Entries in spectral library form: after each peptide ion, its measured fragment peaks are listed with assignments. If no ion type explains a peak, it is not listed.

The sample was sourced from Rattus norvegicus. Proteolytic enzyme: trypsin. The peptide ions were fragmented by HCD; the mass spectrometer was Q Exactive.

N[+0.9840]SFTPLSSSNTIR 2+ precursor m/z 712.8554
mz: 158.093 i: 0.02 assignment: y1-NH3+
mz: 175.072 i: 0.03 assignment: a2+
mz: 175.119 i: 0.10 assignment: y1+
mz: 183.149 i: 0.06 assignment: int. PL-CO
mz: 202.082 i: 0.02 assignment: int. SN
mz: 203.066 i: 0.03 assignment: b2+
mz: 211.144 i: 0.03 assignment: int. PL
mz: 216.099 i: 0.02 assignment: int. NT
mz: 221.128 i: 0.04 assignment: int. FT-CO
mz: 231.112 i: 0.02 assignment: int. FT-H2O
mz: 249.123 i: 0.07 assignment: int. FT
mz: 298.176 i: 0.01 assignment: int. PLS
mz: 332.124 i: 0.10 assignment: b3-H2O+
mz: 350.134 i: 0.03 assignment: b3+
mz: 423.187 i: 0.04 assignment: a4+
mz: 433.170 i: 0.07 assignment: b4-H2O+
mz: 451.181 i: 0.05 assignment: b4+
mz: 478.760 i: 0.01 assignment: y9-H2O++
mz: 487.766 i: 0.08 assignment: y9++
mz: 538.291 i: 0.02 assignment: y10++
mz: 590.323 i: 0.03 assignment: y5+
mz: 602.822 i: 0.01 assignment: y11-H2O++
mz: 677.357 i: 0.09 assignment: y6+
mz: 703.843 i: 0.02 assignment: precursor-H2O++
mz: 764.388 i: 0.28 assignment: y7+
mz: 877.471 i: 0.10 assignment: y8+
mz: 956.518 i: 0.04 assignment: y9-H2O+
mz: 974.524 i: 1.00 assignment: y9+
mz: 1075.573 i: 0.09 assignment: y10+
Confidence in the match: probable, 95%

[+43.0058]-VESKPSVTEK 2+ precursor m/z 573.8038
mz: 143.081 i: 0.19 assignment: b1+
mz: 147.112 i: 0.16 assignment: y1+
mz: 244.129 i: 0.03 assignment: a2+
mz: 258.144 i: 0.06 assignment: y2-H2O+
mz: 266.151 i: 0.06 assignment: int. PSV-H2O
mz: 272.124 i: 0.17 assignment: b2+
mz: 276.155 i: 0.08 assignment: y2+
mz: 284.159 i: 0.04 assignment: int. PSV
mz: 327.163 i: 0.03 assignment: b6-H2O++
mz: 330.680 i: 0.02 assignment: y6++
mz: 345.175 i: 0.02 assignment: int. ESK
mz: 359.154 i: 0.02 assignment: b3+
mz: 377.202 i: 0.17 assignment: y3+
mz: 386.209 i: 0.02 assignment: y7-NH3++
mz: 394.729 i: 0.02 assignment: y7++
mz: 438.245 i: 0.10 assignment: y8++
mz: 476.273 i: 0.02 assignment: y4+
mz: 493.759 i: 0.22 assignment: y9-H2O++
mz: 502.766 i: 0.09 assignment: y9++
mz: 514.248 i: 0.03 assignment: int. PSVTE
mz: 563.306 i: 0.06 assignment: y5+
mz: 565.293 i: 0.11 assignment: precursor-NH3++
mz: 565.789 i: 0.12 assignment: precursor-NH3++ M+1
mz: 642.349 i: 0.13 assignment: y6-H2O+
mz: 660.354 i: 1.00 assignment: y6+
mz: 788.454 i: 0.13 assignment: y7+
mz: 857.476 i: 0.03 assignment: y8-H2O+
mz: 875.480 i: 0.33 assignment: y8+
mz: 986.519 i: 0.03 assignment: y9-H2O+
mz: 1004.527 i: 0.22 assignment: y9+
Confidence in the match: probable, 85%

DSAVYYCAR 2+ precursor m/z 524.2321
mz: 143.117 i: 0.11 assignment: int. AV-CO
mz: 158.092 i: 0.10 assignment: y1-NH3+
mz: 159.076 i: 0.02 assignment: int. SA
mz: 171.112 i: 0.03 assignment: int. AV
mz: 175.071 i: 0.16 assignment: a2+
mz: 175.118 i: 0.32 assignment: y1+
mz: 185.055 i: 0.41 assignment: b2-H2O+
mz: 203.065 i: 0.09 assignment: b2+
mz: 246.155 i: 0.04 assignment: y2+
mz: 256.091 i: 0.59 assignment: b3-H2O+
mz: 274.102 i: 0.27 assignment: b3+
mz: 299.138 i: 0.08 assignment: int. YY-CO
mz: 327.131 i: 0.02 assignment: int. YY
mz: 332.136 i: 0.07 assignment: y3-NH3+
mz: 345.173 i: 0.02 assignment: a4+
mz: 349.164 i: 0.09 assignment: y3+
mz: 373.169 i: 0.02 assignment: b4+
mz: 430.140 i: 0.03 assignment: int. YYC
mz: 495.200 i: 0.07 assignment: y4-NH3+
mz: 512.226 i: 0.35 assignment: y4+
mz: 658.264 i: 0.07 assignment: y5-NH3+
mz: 675.287 i: 1.00 assignment: y5+
mz: 774.354 i: 0.40 assignment: y6+
mz: 845.386 i: 0.14 assignment: y7+
Confidence in the match: secure, 99%

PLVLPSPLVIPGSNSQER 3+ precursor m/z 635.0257
mz: 155.081 i: 0.05 assignment: int. PG
mz: 175.119 i: 0.10 assignment: y1+
mz: 183.149 i: 0.08 assignment: a2+
mz: 211.144 i: 0.13 assignment: b2+
mz: 242.113 i: 0.02 assignment: int. PGS
mz: 298.176 i: 0.01 assignment: int. LPS
mz: 310.212 i: 0.17 assignment: b3+
mz: 367.235 i: 0.01 assignment: int. VIPG
mz: 395.229 i: 0.06 assignment: int. LPSP
mz: 395.301 i: 0.04 assignment: a4+
mz: 423.296 i: 0.11 assignment: b4+
mz: 428.699 i: 0.04 assignment: y8-H2O++
mz: 437.704 i: 0.26 assignment: y8++
mz: 494.298 i: 0.08 assignment: int. PSPLV
mz: 519.247 i: 0.01 assignment: y4+
mz: 520.350 i: 0.02 assignment: b5+
mz: 579.384 i: 0.02 assignment: a6+
mz: 589.370 i: 0.14 assignment: b6-H2O+
mz: 607.381 i: 0.21 assignment: b6+
mz: 704.434 i: 0.03 assignment: b7+
mz: 720.325 i: 0.07 assignment: y6+
mz: 760.326 i: 0.02 assignment: y7-NH3+
mz: 777.348 i: 0.21 assignment: y7+
mz: 789.526 i: 0.01 assignment: a8+
mz: 817.517 i: 0.22 assignment: b8+
mz: 857.376 i: 0.07 assignment: y8-NH3+
mz: 874.399 i: 1.00 assignment: y8+
mz: 888.586 i: 0.01 assignment: a9+
mz: 916.590 i: 0.12 assignment: b9+
mz: 987.482 i: 0.07 assignment: y9+
Confidence in the match: secure, 99%

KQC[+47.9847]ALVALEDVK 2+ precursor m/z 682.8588
mz: 147.113 i: 0.19 assignment: y1+
mz: 157.134 i: 0.02 assignment: int. AL-CO
mz: 185.129 i: 0.05 assignment: int. AL
mz: 185.165 i: 0.04 assignment: int. LV-CO
mz: 213.160 i: 0.05 assignment: int. LV
mz: 217.081 i: 0.03 assignment: int. ED-CO
mz: 239.150 i: 0.09 assignment: b2-H2O+
mz: 240.133 i: 0.10 assignment: b2-NH3+
mz: 243.134 i: 0.05 assignment: int. LE
mz: 245.076 i: 0.04 assignment: int. ED
mz: 246.181 i: 0.30 assignment: y2+
mz: 257.160 i: 0.42 assignment: b2+
mz: 284.198 i: 0.09 assignment: int. ALV
mz: 314.169 i: 0.05 assignment: int. ALE
mz: 358.159 i: 0.08 assignment: int. LED
mz: 361.208 i: 0.20 assignment: y3+
mz: 408.154 i: 0.31 assignment: b3+
mz: 429.196 i: 0.18 assignment: int. ALED
mz: 451.198 i: 0.16 assignment: a4+
mz: 462.164 i: 0.11 assignment: b4-NH3+
mz: 472.238 i: 0.08 assignment: y4-H2O+
mz: 479.191 i: 1.00 assignment: b4+
mz: 490.251 i: 0.29 assignment: y4+
mz: 564.281 i: 0.05 assignment: a5+
mz: 592.274 i: 0.27 assignment: b5+
mz: 603.336 i: 0.27 assignment: y5+
mz: 674.372 i: 0.94 assignment: y6+
mz: 691.349 i: 0.10 assignment: b6+
mz: 762.374 i: 0.02 assignment: b7+
mz: 773.440 i: 0.80 assignment: y7+
mz: 886.524 i: 0.72 assignment: y8+
mz: 957.561 i: 0.18 assignment: y9+
Confidence in the match: probable, 90%